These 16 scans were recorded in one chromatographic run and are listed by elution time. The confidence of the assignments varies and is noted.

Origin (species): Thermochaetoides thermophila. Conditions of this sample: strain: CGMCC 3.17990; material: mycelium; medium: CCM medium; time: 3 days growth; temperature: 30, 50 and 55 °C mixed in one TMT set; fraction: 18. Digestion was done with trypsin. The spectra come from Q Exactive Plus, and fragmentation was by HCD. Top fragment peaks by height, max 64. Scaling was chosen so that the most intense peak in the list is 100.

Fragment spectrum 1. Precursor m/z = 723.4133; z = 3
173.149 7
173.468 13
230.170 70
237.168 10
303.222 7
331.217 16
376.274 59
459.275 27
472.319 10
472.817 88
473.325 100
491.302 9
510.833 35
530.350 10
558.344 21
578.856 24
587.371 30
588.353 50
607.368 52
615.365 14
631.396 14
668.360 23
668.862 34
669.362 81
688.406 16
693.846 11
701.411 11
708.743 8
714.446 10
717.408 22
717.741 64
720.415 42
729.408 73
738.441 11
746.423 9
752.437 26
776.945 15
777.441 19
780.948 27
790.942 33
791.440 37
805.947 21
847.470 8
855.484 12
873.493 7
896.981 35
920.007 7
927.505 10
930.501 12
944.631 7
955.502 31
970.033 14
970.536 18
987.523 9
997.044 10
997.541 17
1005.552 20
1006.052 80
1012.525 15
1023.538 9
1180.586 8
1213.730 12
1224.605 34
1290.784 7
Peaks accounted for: y4++ at 472.817; b5 at 729.408; tag ion at 230.170; parent-NH3+++ at 717.741; y1 at 376.274; y7++ at 607.368; y9++ at 720.415; b11++ at 791.440; b13++ at 896.981; b10 at 1224.605; b7 at 955.502; y3 at 587.371; b2 at 459.275; y6++ at 578.856; parent-H2O+++ at 717.408; y11++ at 805.947; b3 at 558.344; y10++ at 777.441; b1 at 331.217; b8 at 1012.525; b4 at 615.365; y7 at 1213.730; y12++ at 855.484; a5 at 701.411; a3 at 530.350; a7 at 927.505; y4 at 944.631; a1 at 303.222
Best hit: [TMT6plex]-TQVGNPEGPN[Deamidated]K[TMT6plex]PNK[TMT6plex]
Est. probability: 75%
Could also be: [TMT6plex]-TQVGNPEGPNK[TMT6plex]PN[Deamidated]K[TMT6plex], 25%
The doubt is over which residue is modified.
Protein: Fructose-bisphosphate aldolase (CTHT_0050360, G0SD09)
Observed mass: 2167.218 Da

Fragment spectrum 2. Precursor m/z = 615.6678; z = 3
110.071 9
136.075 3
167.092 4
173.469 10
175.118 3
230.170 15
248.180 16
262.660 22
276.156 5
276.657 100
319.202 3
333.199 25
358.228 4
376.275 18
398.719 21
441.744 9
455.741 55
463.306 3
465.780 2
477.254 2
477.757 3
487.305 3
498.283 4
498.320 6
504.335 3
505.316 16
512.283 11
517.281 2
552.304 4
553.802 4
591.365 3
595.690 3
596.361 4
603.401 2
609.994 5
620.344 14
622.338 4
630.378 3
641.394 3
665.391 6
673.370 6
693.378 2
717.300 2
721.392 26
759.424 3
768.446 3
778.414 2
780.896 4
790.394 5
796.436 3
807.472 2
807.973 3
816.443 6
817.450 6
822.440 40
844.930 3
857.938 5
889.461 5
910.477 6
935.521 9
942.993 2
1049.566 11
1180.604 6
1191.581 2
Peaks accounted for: b3++ at 276.657; b6++ at 455.741; y5 at 822.440; y4 at 721.392; b4++ at 333.199; b5++ at 398.719; y1 at 376.275; y2 at 505.316; tag ion at 230.170; y3 at 620.344; y7 at 1049.566; b7++ at 512.283; imm H at 110.071; y6 at 935.521; y8 at 1180.604; b6 at 910.477; b4 at 665.391; parent-NH3+++ at 609.994; b8-H2O++ at 553.802; b3 at 552.304; b2 at 358.228; y2-H2O at 487.305; b5 at 796.436; b5-H2O at 778.414
Best hit: [TMT6plex]-AGH[Carbamidomethyl]IMNITTDEK[TMT6plex]
Est. probability: 75%
Could also be: n/a
Observed mass: 1843.982 Da

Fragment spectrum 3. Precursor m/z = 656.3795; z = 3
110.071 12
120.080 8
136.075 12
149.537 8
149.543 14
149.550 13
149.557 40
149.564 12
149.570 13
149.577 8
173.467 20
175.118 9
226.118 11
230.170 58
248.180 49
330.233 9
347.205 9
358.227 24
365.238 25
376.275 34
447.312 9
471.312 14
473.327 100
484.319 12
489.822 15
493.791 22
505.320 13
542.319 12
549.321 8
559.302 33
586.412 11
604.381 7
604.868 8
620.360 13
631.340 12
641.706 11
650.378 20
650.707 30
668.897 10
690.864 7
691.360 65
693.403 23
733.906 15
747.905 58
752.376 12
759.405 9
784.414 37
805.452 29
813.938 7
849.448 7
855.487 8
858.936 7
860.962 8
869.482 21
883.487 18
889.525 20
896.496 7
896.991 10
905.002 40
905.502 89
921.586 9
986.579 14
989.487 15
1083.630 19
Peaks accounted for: tag ion at 230.170; b7 at 784.414; b5 at 559.302; y6 at 693.403; y9++ at 493.791; y8 at 889.525; y10 at 1083.630; b8 at 883.487; y9 at 986.579; y10++ at 542.319; y1 at 175.118; y6++ at 347.205; a8 at 855.487
Best hit: [TMT6plex]-SGGGAPQVPPPVPPINPR via the M+1 peak
Est. probability: 65%
Could also be: n/a
Observed mass: 1966.117 Da (M+1 peak)

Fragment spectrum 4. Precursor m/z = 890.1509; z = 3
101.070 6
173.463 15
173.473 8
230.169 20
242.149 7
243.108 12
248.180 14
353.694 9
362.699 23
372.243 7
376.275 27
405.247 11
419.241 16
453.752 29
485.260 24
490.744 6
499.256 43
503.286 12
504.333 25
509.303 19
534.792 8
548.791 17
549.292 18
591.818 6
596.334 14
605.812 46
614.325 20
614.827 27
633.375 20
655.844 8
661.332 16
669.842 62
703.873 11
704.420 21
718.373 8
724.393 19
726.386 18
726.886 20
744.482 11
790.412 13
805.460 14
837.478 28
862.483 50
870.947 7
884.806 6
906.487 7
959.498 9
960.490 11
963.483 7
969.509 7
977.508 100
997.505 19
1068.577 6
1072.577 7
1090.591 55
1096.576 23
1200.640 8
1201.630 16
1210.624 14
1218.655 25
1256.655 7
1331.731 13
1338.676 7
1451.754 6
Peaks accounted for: b10++ at 669.842; y6 at 862.483; b9++ at 605.812; b7++ at 499.256; b6 at 837.478; y1 at 376.275; y2 at 504.333; b5++ at 362.699; b8 at 1096.576; y3 at 633.375; b11++ isotope at 726.886; tag ion at 230.169; b7 at 997.505; b3 at 509.303; b5 at 724.393; b11++ at 726.386; b8++ isotope at 549.292; b8++ at 548.791; b6++ at 419.241; b10-NH3++ at 661.332; y5 at 805.460; b4 at 596.334; b9 at 1210.624; b12++ at 790.412; int. NQ at 243.108; b5-H2O++ at 353.694; y7-NH3 at 959.498; y9-NH3 at 1200.640; int. QL at 242.149; b10 at 1338.676; b2 at 372.243; a7 at 969.509; y8-NH3 at 1072.577; b7-NH3++ at 490.744; imm Q at 101.070; b11 at 1451.754; a8 at 1068.577
Best hit: [TMT6plex]-AAHSQLC[Carbamidomethyl]VNQLQLNGTAEQK[TMT6plex]
Est. probability: 90%
Could also be: n/a
Cleavages seen: 16 of 19
Protein: Isovaleryl-CoA dehydrogenase-like protein (CTHT_0013310, G0S1E5)
Observed mass: 2667.431 Da
Peptide ends: one end was not made by the enzyme

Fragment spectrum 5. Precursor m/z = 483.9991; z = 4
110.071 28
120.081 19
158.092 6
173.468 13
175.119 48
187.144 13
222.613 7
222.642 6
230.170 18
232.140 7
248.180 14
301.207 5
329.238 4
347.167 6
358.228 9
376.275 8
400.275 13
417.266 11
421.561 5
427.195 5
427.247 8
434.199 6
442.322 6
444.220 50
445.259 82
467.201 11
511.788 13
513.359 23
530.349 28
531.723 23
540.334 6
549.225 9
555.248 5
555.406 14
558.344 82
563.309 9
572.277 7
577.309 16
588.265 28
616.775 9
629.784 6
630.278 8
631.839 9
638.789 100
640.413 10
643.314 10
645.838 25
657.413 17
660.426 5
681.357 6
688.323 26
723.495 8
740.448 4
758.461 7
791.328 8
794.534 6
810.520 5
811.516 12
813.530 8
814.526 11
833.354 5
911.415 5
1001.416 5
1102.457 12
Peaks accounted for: y11++ at 638.789; b4 at 558.344; b3 at 445.259; y4 at 444.220; y1 at 175.119; y10++ at 588.265; a4 at 530.349; imm H at 110.071; y12++ at 688.323; b10++ at 645.838; y9++ at 531.723; tag ion at 230.170; b5 at 657.413; a3 at 417.266; y6 at 643.314; b2 at 358.228; b3-H2O at 427.247; y11-NH3++ at 630.278; y4++ at 222.613; b6 at 758.461; y5 at 572.277; b11++ at 681.357; y3 at 347.167; y11-H2O++ at 629.784; b4-H2O at 540.334; y1-NH3 at 158.092; y4-NH3 at 427.195; y8 at 911.415; b1 at 301.207; y5-NH3 at 555.248; b6-H2O at 740.448
Best hit: [TMT6plex]-AGSIVTIEMHAQPGDR with a sodium ion in place of a proton (+21.982 Da); the site is not settled
Est. probability: 90%
Could also be: n/a
Protein: lytic cellulose monooxygenase (C4-dehydrogenating) (CTHT_0022130, G0S408)
Observed mass: 1931.967 Da

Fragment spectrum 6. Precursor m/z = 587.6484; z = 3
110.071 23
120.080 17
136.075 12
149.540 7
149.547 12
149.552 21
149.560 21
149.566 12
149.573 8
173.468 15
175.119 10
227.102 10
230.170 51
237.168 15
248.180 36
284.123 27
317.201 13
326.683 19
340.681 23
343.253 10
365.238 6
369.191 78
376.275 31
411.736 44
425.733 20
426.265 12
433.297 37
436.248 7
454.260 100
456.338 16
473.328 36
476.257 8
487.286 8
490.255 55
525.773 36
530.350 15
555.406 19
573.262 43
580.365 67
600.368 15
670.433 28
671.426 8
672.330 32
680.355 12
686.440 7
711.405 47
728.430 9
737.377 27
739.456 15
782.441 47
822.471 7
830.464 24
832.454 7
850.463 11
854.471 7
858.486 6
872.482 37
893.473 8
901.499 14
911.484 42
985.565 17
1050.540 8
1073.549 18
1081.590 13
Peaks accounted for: none
Best hit: no reliable match
Observed mass: 1759.923 Da

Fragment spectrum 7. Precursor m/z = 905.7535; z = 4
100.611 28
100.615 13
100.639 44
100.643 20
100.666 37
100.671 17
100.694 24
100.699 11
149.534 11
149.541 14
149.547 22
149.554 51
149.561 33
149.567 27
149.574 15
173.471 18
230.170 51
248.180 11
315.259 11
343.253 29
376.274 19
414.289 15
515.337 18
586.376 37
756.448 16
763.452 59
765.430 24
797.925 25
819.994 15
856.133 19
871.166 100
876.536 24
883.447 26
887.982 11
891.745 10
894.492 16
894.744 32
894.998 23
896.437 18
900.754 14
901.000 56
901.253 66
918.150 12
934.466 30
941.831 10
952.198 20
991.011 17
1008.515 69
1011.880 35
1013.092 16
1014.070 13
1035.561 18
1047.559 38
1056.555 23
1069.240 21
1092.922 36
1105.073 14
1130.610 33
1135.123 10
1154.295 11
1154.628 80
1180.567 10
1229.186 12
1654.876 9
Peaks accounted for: b20+++ at 871.166; y9 at 1008.515; parent-NH3++++ at 901.253; b11++ at 763.452; parent-H2O++++ at 901.000; tag ion at 230.170; y18++ at 1047.559; b4 at 586.376; y28+++ at 1092.922; y25+++ at 1011.880; y16++ at 934.466; b1 at 343.253; y13++ at 797.925; y6 at 765.430; b13++ at 876.536; y27+++ at 1069.240; b23+++ at 952.198; y1 at 376.274; y20+++ at 856.133; b3 at 515.337; y26+++ at 1035.561; y17++ at 991.011; b16++ at 1013.092; b12++ at 819.994; b2 at 414.289; y19++ at 1105.073; y22+++ at 918.150; a1 at 315.259; y23+++ at 941.831; y11 at 1180.567
Best hit: [TMT6plex]-LATAPLAGEK[TMT6plex]DLLGSEGK[TMT6plex]GDGGEGTSGSK[TMT6plex] via the M+1 peak
Est. probability: 99%
Could also be: n/a
Cleavages seen: 16 of 28
Protein: Eukaryotic translation initiation factor 3 subunit F (CTHT_0051990, G0SDJ3)
Observed mass: 3618.985 Da (M+1 peak)

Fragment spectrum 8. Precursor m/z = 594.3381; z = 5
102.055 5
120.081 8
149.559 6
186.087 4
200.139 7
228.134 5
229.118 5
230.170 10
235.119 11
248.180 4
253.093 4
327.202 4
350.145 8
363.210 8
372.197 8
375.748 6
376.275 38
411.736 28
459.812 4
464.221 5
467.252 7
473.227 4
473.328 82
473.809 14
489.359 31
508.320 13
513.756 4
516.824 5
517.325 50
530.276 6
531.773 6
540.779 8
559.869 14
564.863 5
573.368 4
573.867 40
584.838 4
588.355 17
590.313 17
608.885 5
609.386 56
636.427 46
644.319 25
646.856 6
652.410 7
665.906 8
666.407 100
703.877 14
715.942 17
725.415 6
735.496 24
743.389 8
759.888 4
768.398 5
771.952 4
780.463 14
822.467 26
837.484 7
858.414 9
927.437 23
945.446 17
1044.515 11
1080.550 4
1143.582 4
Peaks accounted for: b8++ at 666.407; y2 at 473.328; b7++ at 609.386; b5++ at 517.325; b6++ at 573.867; y1 at 376.275; y5++ at 411.736; y5 at 822.467; b9++ at 715.942; y8++ at 590.313; y3 at 588.355; b4++ at 473.809; y10++ at 703.877; b10++ at 780.463; b5-H2O++ at 508.320; int. PH at 235.119; tag ion at 230.170; y7++ at 540.779; int. PHD at 350.145; y4++ at 363.210; b11++ at 837.484; int. NL-CO at 200.139; y6-H2O++ at 467.252; y9++ at 646.856; b2++ at 375.748; y7-H2O++ at 531.773; y4 at 725.415; int. NL at 228.134; y11++ at 768.398; imm E at 102.055; int. VE at 229.118; b6-H2O++ at 564.863; b10-NH3++ at 771.952; y7 at 1080.550; int. AN at 186.087; int. HD at 253.093; int. NLV at 327.202; y11-NH3++ at 759.888
Best hit: [TMT6plex]-K[TMT6plex]YPVSIANVENLVEEPHDPK[TMT6plex] via the M+2 peak
Est. probability: 99%
Could also be: n/a
Cleavages seen: 16 of 19
Protein: Lon protease homolog, mitochondrial (PIM1, G0S8D7)
Observed mass: 2966.654 Da (M+2 peak)

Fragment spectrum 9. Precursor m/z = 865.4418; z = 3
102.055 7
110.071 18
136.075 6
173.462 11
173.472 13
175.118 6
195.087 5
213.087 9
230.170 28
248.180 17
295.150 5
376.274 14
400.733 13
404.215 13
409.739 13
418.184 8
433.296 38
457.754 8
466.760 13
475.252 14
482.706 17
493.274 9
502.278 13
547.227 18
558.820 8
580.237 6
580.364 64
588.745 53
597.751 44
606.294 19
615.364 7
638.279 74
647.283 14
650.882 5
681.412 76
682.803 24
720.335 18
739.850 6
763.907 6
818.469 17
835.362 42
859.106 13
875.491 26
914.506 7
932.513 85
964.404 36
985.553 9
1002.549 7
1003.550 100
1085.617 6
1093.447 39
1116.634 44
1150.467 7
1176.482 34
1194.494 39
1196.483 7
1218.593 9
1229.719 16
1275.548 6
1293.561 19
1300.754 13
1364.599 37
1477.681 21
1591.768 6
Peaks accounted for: none
Best hit: no confident match
Observed mass: 2593.304 Da

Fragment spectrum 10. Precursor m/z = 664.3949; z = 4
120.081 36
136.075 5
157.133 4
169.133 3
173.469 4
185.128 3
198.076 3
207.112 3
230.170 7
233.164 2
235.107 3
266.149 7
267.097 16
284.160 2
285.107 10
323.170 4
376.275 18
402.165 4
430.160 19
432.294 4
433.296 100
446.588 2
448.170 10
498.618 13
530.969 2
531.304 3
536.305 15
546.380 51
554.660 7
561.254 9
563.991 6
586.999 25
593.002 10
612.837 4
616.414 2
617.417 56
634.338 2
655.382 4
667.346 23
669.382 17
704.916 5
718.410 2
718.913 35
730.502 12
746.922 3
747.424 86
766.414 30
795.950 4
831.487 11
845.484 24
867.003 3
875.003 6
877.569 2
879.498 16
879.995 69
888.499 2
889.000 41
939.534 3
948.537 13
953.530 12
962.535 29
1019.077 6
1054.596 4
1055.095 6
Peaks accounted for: y2 at 433.296; b12++ at 747.424; b15-H2O++ at 879.995; y4 at 617.417; y3 at 546.380; b15++ at 889.000; imm F at 120.081; b11++ at 718.913; b16++ at 962.535; b14++ at 845.484; y1 at 376.275; b10++ at 669.382; b12+++ at 498.618; y5 at 730.502; b16-H2O++ at 953.530; b15+++ at 593.002; tag ion at 230.170; int. PVS-H2O at 266.149; b17++ at 1019.077; b18++ isotope at 1055.095; b14+++ at 563.991; b18++ at 1054.596; b9++ at 612.837; int. LA-CO at 157.133; b13++ at 795.950; int. LA at 185.128; int. SF at 235.107; b13+++ isotope at 531.304; int. SF-CO at 207.112; b4 at 634.338; int. PVS at 284.160; b13+++ at 530.969; b10+++ at 446.588; y6 at 877.569
Best hit: [TMT6plex]-EAGFHTRPVLVGPVSFLALGK[TMT6plex] via the M+1 peak
Est. probability: 99%
Could also be: n/a
Cleavages seen: 13 of 20
Protein: 5-methyltetrahydropteroyltriglutamate--homocysteine S-methyltransferase (CTHT_0023250, G0S4R4)
Observed mass: 2653.550 Da (M+1 peak)

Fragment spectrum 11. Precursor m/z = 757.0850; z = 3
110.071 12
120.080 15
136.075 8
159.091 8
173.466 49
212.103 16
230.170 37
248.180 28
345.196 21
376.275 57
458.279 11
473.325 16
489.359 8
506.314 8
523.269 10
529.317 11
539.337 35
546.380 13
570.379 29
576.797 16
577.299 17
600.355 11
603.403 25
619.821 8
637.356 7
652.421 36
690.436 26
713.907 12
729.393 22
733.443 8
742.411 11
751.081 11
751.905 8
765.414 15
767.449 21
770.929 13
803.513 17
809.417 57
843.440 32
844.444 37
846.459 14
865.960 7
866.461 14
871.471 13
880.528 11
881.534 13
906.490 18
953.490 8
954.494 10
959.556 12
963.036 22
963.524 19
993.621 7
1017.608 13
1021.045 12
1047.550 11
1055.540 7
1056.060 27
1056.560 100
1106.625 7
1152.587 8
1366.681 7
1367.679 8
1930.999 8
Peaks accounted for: none
Best hit: not identified
Observed mass: 2268.233 Da

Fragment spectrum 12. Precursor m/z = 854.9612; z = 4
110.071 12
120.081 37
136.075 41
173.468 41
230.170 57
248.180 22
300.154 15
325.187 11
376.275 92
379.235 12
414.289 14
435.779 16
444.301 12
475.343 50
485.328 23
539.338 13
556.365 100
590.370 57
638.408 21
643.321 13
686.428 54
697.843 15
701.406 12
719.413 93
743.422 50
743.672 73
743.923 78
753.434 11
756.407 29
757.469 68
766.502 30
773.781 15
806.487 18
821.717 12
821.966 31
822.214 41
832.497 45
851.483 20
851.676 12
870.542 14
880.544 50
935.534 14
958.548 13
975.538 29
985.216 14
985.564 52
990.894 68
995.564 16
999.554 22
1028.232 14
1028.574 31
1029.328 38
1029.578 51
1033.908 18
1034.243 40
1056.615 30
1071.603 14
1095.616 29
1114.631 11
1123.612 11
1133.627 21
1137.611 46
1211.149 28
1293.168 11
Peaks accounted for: b4 at 556.365; y4 at 719.413; y1 at 376.275; y3 at 590.370; tag ion at 230.170; y2 at 475.343; b7 at 880.544; b16++ at 1137.611; y5 at 832.497; imm Y at 136.075; imm F at 120.081; b6 at 766.502; b17++ at 1211.149; b3 at 485.328; b14++ at 999.554; b11++ at 806.487; y6 at 995.564; b2 at 414.289; y4-H2O at 701.406; int. PLN at 325.187
Best hit: [TMT6plex]-AIAAPLNPNYK[TMT6plex]QEEFEFYIEDVK[TMT6plex] via the M+1 peak
Est. probability: 95%
Could also be: n/a
Cleavages seen: 14 of 22
Protein: Coenzyme A synthetase-like protein (CTHT_0063670, G0SEG5)
Observed mass: 3415.816 Da (M+1 peak)

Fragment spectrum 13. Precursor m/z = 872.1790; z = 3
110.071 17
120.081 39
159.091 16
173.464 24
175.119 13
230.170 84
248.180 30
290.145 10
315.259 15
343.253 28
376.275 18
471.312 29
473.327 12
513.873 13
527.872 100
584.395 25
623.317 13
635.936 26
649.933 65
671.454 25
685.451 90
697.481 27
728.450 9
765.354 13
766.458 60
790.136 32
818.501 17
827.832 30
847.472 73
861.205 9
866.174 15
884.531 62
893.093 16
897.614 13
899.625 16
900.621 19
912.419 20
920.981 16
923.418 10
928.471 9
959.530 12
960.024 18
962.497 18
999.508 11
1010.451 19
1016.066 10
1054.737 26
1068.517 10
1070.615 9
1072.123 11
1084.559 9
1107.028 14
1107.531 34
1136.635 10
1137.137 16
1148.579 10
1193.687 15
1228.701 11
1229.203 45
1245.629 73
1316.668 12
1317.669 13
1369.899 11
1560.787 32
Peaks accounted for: b5++ at 527.872; b8++ at 685.451; tag ion at 230.170; y6 at 847.472; y9 at 1245.629; b7++ at 649.933; b11++ at 884.531; imm F at 120.081; y12 at 1560.787; b2 at 471.312; b1 at 343.253; b4 at 697.481; b5 at 1054.737; b3 at 584.395; y13++ isotope at 960.024; y7 at 962.497; b10-NH3++ at 818.501; y16++ isotope at 1137.137; imm W at 159.091; a1 at 315.259; parent-H2O+++ at 866.174; y10 isotope at 1317.669; y9++ at 623.317; y13++ at 959.530; y10 at 1316.668; b8 at 1369.899; y14++ at 1016.066; y16++ at 1136.635; y8 at 1148.579; int. PWDGK[TMT6plex]D at 928.471
Best hit: [TMT6plex]-LQILK[TMT6plex]PFAPWDGK[TMT6plex]DAID
Est. probability: 99%
Could also be: n/a
Cleavages seen: 10 of 16
Protein: Aconitate hydratase, mitochondrial (CTHT_0048840, G0SB45)
Observed mass: 2613.515 Da
Peptide ends: one end was not made by the enzyme

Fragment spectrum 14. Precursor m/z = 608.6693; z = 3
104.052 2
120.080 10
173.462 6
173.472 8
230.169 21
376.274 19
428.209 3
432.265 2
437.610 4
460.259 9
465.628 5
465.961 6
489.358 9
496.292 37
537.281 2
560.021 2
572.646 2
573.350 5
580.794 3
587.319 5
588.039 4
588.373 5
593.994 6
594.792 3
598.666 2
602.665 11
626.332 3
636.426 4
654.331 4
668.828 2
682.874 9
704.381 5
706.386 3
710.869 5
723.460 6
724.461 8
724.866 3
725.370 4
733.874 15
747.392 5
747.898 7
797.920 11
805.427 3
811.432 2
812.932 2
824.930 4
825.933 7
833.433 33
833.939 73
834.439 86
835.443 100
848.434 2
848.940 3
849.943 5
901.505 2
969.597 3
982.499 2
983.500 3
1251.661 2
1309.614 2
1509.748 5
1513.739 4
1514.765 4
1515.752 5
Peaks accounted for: tag ion at 230.169; y1 at 376.274; parent-H2O+++ at 602.665; imm F at 120.080; y9++ at 682.874; y2 at 489.358; b2 at 460.259; y10++ isotope at 747.898; y4 at 723.460; y10++ at 747.392; b4 at 704.381; b3 at 573.350; y3 at 636.426; y6 at 969.597; y8++ at 626.332; y8 at 1251.661; imm M at 104.052; a2 at 432.265
Best hit: [TMT6plex]-TEIMEFVSFLK[TMT6plex] with a sodium ion in place of a proton (+21.982 Da); the site is not settled
Est. probability: 90%
Could also be: n/a
Protein: Mitochondrial respiratory chain complexes assembly protein rca1-like protein (CTHT_0029080, G0S820)
Observed mass: 1822.986 Da

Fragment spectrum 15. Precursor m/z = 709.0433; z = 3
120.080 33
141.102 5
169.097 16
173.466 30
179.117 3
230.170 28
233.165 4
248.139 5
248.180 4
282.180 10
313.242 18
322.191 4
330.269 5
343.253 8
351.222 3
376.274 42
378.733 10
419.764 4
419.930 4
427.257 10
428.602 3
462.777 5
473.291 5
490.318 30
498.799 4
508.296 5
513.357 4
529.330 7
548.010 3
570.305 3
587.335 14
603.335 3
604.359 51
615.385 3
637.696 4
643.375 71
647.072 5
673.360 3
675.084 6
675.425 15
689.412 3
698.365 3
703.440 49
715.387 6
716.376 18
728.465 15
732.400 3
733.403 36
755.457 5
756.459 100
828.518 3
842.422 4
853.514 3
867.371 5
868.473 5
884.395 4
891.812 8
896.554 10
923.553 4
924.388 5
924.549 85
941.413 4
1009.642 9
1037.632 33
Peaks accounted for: b4 at 756.459; b6 at 924.549; b3 at 643.375; y3 at 604.359; y1 at 376.274; y4 at 733.403; b7 at 1037.632; imm F at 120.080; y2 at 490.318; tag ion at 230.170; y4-NH3 at 716.376; int. PA at 169.097; a4 at 728.465; y3-NH3 at 587.335; int. LPA at 282.180; a6 at 896.554; a7 at 1009.642; b1 at 343.253; b2 at 529.330; y4-H2O at 715.387; y6-NH3 at 924.388; y5-NH3 at 867.371; y2-NH3 at 473.291; int. PA-CO at 141.102; y5 at 884.395; y6 at 941.413; b5 at 853.514; a3 at 615.385
Best hit: [TMT6plex]-LWNLPALFGC[Trioxidation]ENNK[TMT6plex]
Est. probability: 90%
Could also be: n/a
Cleavages seen: 13 of 13
Protein: Pyruvate dehydrogenase E1 component subunit alpha, mitochondrial (CTHT_0069820, G0SHF3)
Observed mass: 2124.108 Da

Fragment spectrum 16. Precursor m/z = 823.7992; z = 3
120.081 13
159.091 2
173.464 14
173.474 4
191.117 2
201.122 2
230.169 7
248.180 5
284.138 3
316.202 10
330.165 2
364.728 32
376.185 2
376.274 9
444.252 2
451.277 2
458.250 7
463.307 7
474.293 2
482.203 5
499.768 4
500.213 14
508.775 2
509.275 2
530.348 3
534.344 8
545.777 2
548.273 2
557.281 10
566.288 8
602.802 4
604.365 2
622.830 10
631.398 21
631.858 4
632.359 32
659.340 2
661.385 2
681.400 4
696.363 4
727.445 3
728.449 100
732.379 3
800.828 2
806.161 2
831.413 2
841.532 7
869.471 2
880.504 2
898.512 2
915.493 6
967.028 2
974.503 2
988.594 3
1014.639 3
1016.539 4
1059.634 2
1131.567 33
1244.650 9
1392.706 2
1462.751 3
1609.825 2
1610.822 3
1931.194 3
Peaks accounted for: b8 at 1131.567; b4 at 632.359; y4 at 631.398; int. PWTD at 500.213; imm F at 120.081; y4++ at 316.202; y1 at 376.274; b9 at 1244.650; y3 at 534.344; y2 at 463.307; tag ion at 230.169; b6 at 915.493; b7 at 1016.539; b11 at 1462.751; b12 isotope at 1610.822; b12 at 1609.825; int. TDL at 330.165; a4 at 604.365; imm W at 159.091; b2 at 474.293; y13++ at 869.471; int. DLF at 376.185
Best hit: [TMT6plex]-LMGTPWTDLFAFLP[Oxidation]PASK[TMT6plex] via the M+3 peak
Est. probability: 90%
Could also be: n/a
Cleavages seen: 13 of 17
Protein: B30.2/SPRY domain-containing protein (CTHT_0038150, G0S8A7)
Observed mass: 2468.376 Da (M+3 peak)